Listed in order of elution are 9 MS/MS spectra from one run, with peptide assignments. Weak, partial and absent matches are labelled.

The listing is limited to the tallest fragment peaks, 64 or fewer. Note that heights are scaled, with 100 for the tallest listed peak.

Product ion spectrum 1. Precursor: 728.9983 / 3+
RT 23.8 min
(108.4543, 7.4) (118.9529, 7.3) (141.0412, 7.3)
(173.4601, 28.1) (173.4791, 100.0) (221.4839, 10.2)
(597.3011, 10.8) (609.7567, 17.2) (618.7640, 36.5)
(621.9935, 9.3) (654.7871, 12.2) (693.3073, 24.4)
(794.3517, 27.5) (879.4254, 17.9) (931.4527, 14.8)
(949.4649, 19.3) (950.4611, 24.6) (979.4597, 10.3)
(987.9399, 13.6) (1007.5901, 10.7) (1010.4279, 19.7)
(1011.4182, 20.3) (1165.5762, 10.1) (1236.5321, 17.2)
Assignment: GKDVEVSYAPESETGDSAESK [toss-up, 60%]; or anything else [toss-up, 40%]
Peak assignments: 618.7640 [y12^2], 794.3517 [y8], 693.3073 [y7], 1011.4182 [b20-NH3^2], 1010.4279 [y10], 949.4649 [b9], 1236.5321 [y12], 609.7567 [y12-H2O^2], 931.4527 [b9-H2O]

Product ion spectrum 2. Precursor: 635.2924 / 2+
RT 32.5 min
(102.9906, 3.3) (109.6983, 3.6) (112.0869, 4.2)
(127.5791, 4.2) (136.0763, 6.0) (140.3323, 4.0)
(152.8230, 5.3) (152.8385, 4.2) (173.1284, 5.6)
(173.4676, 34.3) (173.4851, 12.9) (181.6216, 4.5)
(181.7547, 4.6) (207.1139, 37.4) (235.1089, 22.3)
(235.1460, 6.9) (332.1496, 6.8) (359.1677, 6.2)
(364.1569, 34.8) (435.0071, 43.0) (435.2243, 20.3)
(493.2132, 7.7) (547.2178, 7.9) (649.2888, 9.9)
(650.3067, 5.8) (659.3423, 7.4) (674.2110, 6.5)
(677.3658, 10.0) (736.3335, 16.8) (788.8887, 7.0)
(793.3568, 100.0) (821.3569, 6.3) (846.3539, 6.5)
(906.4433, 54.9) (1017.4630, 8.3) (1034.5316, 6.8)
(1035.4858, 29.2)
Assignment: SFEIGSGVEGC(+57.02)K [near certain, 99%]
Molecular formula: C53H84N14O20S
Theoretical neutral mass: 1268.5707 Da
Intensity explained: 55%
Stretches of unproven order: S1-F2, S6-V8, E9-K12
Peak assignments: 793.3568 [y8], 906.4433 [y9], 207.1139 [a2], 364.1569 [b3], 1035.4858 [y10], 235.1089 [b2], 736.3335 [y7], 1017.4630 [y10-H2O], 493.2132 [y4]

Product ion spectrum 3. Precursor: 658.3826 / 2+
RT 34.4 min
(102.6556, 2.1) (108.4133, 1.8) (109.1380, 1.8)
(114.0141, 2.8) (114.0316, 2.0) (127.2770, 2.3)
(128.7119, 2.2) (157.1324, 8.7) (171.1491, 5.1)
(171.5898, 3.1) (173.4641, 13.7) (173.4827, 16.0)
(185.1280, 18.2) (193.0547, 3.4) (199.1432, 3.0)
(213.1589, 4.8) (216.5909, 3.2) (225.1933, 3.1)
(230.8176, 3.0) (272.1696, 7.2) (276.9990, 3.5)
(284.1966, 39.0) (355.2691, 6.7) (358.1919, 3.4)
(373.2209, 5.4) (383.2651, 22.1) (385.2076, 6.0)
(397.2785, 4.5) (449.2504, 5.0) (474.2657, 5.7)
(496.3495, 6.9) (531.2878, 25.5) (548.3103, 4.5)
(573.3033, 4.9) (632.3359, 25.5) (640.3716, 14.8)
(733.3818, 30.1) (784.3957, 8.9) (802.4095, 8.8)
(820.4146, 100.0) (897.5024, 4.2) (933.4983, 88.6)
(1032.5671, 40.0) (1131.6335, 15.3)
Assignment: AIVVLSTTGTTPR [near certain, 99%]
Molecular formula: C57H102N16O19
Theoretical neutral mass: 1314.7507 Da
Intensity explained: 80%
Stretches of unproven order: A1-I2, P12-R13
Peak assignments: 820.4146 [y8], 933.4983 [y9], 1032.5671 [y10], 284.1966 [b3], 733.3818 [y7], 531.2878 [y5], 632.3359 [y6], 383.2651 [b4], 185.1280 [b2], 1131.6335 [y11], 802.4095 [y8-H2O], 157.1324 [a2], 272.1696 [y2], 496.3495 [b5], 355.2691 [a4], 474.2657 [y4], 373.2209 [y3], 171.1491 [VV-CO internal], 213.1589 [IV internal], 358.1919 [y7-H2O^2], 199.1432 [VV internal]

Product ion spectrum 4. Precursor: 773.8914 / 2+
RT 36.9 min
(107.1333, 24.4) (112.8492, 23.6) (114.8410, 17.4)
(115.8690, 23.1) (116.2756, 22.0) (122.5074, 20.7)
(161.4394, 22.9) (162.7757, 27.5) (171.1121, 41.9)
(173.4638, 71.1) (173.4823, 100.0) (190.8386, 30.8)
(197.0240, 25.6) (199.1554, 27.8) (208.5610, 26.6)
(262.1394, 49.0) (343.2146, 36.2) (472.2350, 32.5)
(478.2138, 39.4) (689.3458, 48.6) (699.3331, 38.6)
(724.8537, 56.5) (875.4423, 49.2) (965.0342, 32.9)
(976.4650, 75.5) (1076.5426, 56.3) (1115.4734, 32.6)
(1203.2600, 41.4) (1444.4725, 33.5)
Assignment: VAETAVTHFITDDK [very likely, 90%]
Molecular formula: C68H107N17O24
Theoretical neutral mass: 1545.7675 Da
Intensity explained: 26%
Stretches of unproven order: V1-A2, E3-A5, H8-I10, T11-D12, D13-K14
Peak assignments: 976.4650 [y8], 875.4423 [y7], 262.1394 [y2], 171.1121 [b2], 478.2138 [y4], 472.2350 [b5]

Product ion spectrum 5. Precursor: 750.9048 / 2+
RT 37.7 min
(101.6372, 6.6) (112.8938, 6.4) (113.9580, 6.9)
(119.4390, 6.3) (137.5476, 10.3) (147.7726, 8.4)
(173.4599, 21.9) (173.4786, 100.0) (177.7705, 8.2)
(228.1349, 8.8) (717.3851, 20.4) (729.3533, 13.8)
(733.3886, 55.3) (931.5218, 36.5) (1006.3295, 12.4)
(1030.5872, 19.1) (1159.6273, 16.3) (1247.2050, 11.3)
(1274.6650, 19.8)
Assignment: VQNEVTLTAEQLR [very likely, 90%]
Molecular formula: C63H109N19O23
Theoretical neutral mass: 1499.7944 Da
Intensity explained: 26%
Stretches of unproven order: V1-Q2, T6-L7, T8-R13
Peak assignments: 931.5218 [y8], 717.3851 [y6], 1030.5872 [y9], 1159.6273 [y10], 228.1349 [b2]

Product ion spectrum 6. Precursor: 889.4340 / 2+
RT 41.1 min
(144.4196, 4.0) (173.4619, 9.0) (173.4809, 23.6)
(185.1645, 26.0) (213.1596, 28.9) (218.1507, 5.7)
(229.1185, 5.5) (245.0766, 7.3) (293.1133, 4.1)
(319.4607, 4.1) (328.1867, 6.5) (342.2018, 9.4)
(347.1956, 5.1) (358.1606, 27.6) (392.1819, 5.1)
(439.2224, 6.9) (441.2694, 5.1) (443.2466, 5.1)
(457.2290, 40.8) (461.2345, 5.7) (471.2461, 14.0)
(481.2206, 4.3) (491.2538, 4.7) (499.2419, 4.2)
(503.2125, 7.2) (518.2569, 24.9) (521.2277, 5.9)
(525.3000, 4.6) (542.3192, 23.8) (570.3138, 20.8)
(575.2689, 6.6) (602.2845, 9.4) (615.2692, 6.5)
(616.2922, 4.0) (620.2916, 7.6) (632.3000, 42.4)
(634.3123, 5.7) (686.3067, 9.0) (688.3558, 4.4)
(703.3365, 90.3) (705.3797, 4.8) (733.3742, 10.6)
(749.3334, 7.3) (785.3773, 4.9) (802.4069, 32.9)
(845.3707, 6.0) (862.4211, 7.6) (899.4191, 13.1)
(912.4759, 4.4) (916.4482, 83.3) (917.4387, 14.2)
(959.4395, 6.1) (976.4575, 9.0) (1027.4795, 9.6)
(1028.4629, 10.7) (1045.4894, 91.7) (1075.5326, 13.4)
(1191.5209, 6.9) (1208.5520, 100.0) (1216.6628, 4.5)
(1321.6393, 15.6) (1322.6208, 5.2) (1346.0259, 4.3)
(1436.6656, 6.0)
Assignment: VLEDLYENVANGNEAK [near certain, 99%]
Molecular formula: C76H120N20O29
Theoretical neutral mass: 1776.8530 Da
Intensity explained: 84%
Stretches of unproven order: V1-L2, A15-K16
Peak assignments: 1208.5520 [y11], 1045.4894 [y10], 703.3365 [y7], 916.4482 [y9], 632.3000 [y6], 457.2290 [b4], 802.4069 [y8], 213.1596 [b2], 358.1606 [LED internal], 185.1645 [a2], 518.2569 [y5], 542.3192 [a5], 570.3138 [b5], 1321.6393 [y12], 471.2461 [LEDL internal], 1075.5326 [b9], 899.4191 [y9-NH3], 1028.4629 [y10-NH3], 733.3742 [b6], 1027.4795 [y10-H2O], 342.2018 [b3], 976.4575 [b8], 686.3067 [y7-NH3], 862.4211 [b7], 245.0766 [ED internal], 1191.5209 [y11-NH3], 439.2224 [b4-H2O], 615.2692 [y6-NH3], 959.4395 [b8-NH3], 1436.6656 [y13], 521.2277 [EDLY internal], 461.2345 [y4], 218.1507 [y2], 229.1185 [DL internal], 347.1956 [y3], 392.1819 [DLY internal], 785.3773 [y8-NH3], 705.3797 [a6], 293.1133 [YE internal]

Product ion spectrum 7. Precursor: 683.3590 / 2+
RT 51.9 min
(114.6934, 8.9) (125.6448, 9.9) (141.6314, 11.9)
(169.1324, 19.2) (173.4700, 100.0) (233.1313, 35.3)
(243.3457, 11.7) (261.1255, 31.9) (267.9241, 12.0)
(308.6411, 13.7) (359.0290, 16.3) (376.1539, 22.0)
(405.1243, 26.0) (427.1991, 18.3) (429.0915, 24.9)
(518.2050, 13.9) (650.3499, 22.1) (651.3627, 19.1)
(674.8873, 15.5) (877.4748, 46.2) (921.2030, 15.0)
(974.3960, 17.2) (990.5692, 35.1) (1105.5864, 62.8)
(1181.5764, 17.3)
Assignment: M(+15.99)LDINLFQVEK [very likely, 90%]
Molecular formula: C61H100N14O19S
Theoretical neutral mass: 1364.7010 Da
Intensity explained: 41%
Stretches of unproven order: M1-L2, N5-L6, F7-K11
Peak assignments: 1105.5864 [y9], 877.4748 [y7], 233.1313 [a2], 990.5692 [y8], 261.1255 [b2], 650.3499 [y5], 376.1539 [b3]

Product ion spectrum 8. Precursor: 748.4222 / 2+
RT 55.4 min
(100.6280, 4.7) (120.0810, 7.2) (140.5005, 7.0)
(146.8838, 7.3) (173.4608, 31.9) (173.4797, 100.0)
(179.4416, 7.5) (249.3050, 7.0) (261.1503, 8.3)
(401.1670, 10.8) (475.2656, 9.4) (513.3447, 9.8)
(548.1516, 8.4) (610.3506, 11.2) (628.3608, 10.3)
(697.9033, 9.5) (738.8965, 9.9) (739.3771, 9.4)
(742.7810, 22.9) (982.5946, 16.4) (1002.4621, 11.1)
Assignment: GDLDILQIDGPVLK [very likely, 90%]
Molecular formula: C67H114N16O22
Theoretical neutral mass: 1494.8294 Da
Intensity explained: 18%
Stretches of unproven order: G1-D4, L6-I8, G10-K14
Peak assignments: 982.5946 [y9], 610.3506 [y6-H2O], 401.1670 [b4], 628.3608 [y6], 513.3447 [y5]

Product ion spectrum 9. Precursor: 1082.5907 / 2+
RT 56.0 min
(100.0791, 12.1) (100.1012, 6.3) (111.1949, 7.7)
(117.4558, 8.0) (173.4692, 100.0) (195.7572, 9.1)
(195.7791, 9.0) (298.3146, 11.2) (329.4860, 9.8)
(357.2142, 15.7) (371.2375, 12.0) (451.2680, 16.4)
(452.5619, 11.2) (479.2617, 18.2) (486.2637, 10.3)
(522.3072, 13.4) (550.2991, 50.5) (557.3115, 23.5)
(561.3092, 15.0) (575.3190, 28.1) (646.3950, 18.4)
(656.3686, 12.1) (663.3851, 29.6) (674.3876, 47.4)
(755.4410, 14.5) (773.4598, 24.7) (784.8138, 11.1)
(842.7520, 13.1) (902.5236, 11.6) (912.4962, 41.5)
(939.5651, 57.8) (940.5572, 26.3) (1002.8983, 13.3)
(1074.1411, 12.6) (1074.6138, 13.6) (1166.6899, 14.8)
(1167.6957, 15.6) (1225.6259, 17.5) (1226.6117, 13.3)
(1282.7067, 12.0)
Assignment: DLLHALGYDQVPTTVVAPVR [very likely, 90%]
Molecular formula: C98H158N26O29
Theoretical neutral mass: 2163.1688 Da
Intensity explained: 30%
Stretches of unproven order: D1-H4, G7-D9, Q10-V11, P12-A17, P18-R20
Peak assignments: 939.5651 [y9], 550.2991 [b5], 663.3851 [b6], 479.2617 [b4], 1225.6259 [b11], 451.2680 [a4], 1167.6957 [y11 iso1], 1166.6899 [y11], 522.3072 [a5], 371.2375 [y3]

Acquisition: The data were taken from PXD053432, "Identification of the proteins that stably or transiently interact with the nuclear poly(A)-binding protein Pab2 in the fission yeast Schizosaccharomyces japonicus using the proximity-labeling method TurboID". The sample derives from Schizosaccharomyces japonicus. The sample: material: vegetative cells; genotype: parental strain (untagged); treatment: no bait (parental control); extract: streptavidin enrichment of biotinylated proteins. The proteins underwent trypsin digestion. Spectra from Orbitrap Fusion, fragmentation method HCD.